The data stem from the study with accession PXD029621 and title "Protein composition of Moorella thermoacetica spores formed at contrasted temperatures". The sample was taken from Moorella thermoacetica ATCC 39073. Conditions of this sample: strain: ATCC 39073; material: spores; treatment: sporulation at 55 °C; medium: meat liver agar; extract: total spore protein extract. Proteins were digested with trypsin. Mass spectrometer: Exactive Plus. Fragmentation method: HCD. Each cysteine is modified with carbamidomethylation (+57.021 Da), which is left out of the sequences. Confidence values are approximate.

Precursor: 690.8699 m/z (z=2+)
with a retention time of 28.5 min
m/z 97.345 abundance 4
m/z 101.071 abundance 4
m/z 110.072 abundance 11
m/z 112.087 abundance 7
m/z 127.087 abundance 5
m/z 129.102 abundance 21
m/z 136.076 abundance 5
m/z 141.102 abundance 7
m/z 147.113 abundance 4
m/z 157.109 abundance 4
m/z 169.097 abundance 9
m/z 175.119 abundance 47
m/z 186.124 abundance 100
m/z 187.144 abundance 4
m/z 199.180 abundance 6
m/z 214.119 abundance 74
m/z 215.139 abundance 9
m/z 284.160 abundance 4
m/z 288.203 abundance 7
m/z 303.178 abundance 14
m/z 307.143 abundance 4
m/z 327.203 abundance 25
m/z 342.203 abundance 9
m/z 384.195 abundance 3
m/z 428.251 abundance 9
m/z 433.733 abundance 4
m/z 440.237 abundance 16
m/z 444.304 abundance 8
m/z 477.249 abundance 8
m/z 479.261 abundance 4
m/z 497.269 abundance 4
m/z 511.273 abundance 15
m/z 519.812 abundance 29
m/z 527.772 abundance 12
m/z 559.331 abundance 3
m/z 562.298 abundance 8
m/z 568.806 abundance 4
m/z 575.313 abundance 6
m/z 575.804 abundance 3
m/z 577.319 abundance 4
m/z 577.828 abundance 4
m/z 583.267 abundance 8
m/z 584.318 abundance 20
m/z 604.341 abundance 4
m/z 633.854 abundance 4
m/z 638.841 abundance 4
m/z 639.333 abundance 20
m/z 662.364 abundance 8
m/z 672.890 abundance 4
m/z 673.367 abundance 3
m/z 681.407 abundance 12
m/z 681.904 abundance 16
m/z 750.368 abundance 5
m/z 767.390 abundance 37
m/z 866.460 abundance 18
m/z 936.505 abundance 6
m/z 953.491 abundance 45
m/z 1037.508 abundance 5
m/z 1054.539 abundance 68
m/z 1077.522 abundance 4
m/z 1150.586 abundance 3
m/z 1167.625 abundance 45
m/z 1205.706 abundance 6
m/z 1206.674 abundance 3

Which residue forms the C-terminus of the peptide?
Residue: arginine (R).

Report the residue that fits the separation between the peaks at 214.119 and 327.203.
Observed difference: 113.084. Matching residue: leucine or isoleucine (L/I). Residue mass: 113.084.

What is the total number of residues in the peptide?
12 residues.

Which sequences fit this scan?
NVLTSVQQAHQR, probability 99%

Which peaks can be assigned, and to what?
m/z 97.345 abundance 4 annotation ?
m/z 101.071 abundance 4 annotation imm Q
m/z 110.072 abundance 11 annotation imm H
m/z 112.087 abundance 7 annotation imm R-NH3
m/z 127.087 abundance 5 annotation ?
m/z 129.102 abundance 21 annotation ?
m/z 136.076 abundance 5 annotation ?
m/z 141.102 abundance 7 annotation ?
m/z 147.113 abundance 4 annotation ?
m/z 157.109 abundance 4 annotation y1-H2O
m/z 169.097 abundance 9 annotation ?
m/z 175.119 abundance 47 annotation y1
m/z 186.124 abundance 100 annotation a2
m/z 187.144 abundance 4 annotation int. LT-CO
m/z 199.180 abundance 6 annotation ?
m/z 214.119 abundance 74 annotation b2
m/z 215.139 abundance 9 annotation int. LT
m/z 284.160 abundance 4 annotation ?
m/z 288.203 abundance 7 annotation ?
m/z 303.178 abundance 14 annotation y2
m/z 307.143 abundance 4 annotation ?
m/z 327.203 abundance 25 annotation b3
m/z 342.203 abundance 9 annotation ?
m/z 384.195 abundance 3 annotation y6^2
m/z 428.251 abundance 9 annotation b4
m/z 433.733 abundance 4 annotation y7^2
m/z 440.237 abundance 16 annotation y3
m/z 444.304 abundance 8 annotation ?
m/z 477.249 abundance 8 annotation y8^2
m/z 479.261 abundance 4 annotation ?
m/z 497.269 abundance 4 annotation b5-H2O
m/z 511.273 abundance 15 annotation y4
m/z 519.812 abundance 29 annotation ?
m/z 527.772 abundance 12 annotation y9^2
m/z 559.331 abundance 3 annotation ?
m/z 562.298 abundance 8 annotation ?
m/z 568.806 abundance 4 annotation ?
m/z 575.313 abundance 6 annotation y10-H2O^2
m/z 575.804 abundance 3 annotation y10-NH3^2
m/z 577.319 abundance 4 annotation ?
m/z 577.828 abundance 4 annotation ?
m/z 583.267 abundance 8 annotation ?
m/z 584.318 abundance 20 annotation y10^2
m/z 604.341 abundance 4 annotation ?
m/z 633.854 abundance 4 annotation y11^2
m/z 638.841 abundance 4 annotation ?
m/z 639.333 abundance 20 annotation y5
m/z 662.364 abundance 8 annotation ?
m/z 672.890 abundance 4 annotation ?
m/z 673.367 abundance 3 annotation ?
m/z 681.407 abundance 12 annotation ?
m/z 681.904 abundance 16 annotation ?
m/z 750.368 abundance 5 annotation y6-NH3
m/z 767.390 abundance 37 annotation y6
m/z 866.460 abundance 18 annotation y7
m/z 936.505 abundance 6 annotation ?
m/z 953.491 abundance 45 annotation y8
m/z 1037.508 abundance 5 annotation y9-NH3
m/z 1054.539 abundance 68 annotation y9
m/z 1077.522 abundance 4 annotation ?
m/z 1150.586 abundance 3 annotation ?
m/z 1167.625 abundance 45 annotation y10
m/z 1205.706 abundance 6 annotation ?
m/z 1206.674 abundance 3 annotation ?
Probable second peptide in the scan: ILDLTHKDLRR, 2+, precursor 690.41. Ions: b3 342.203, y3 444.304, y4 559.331, b10 1205.706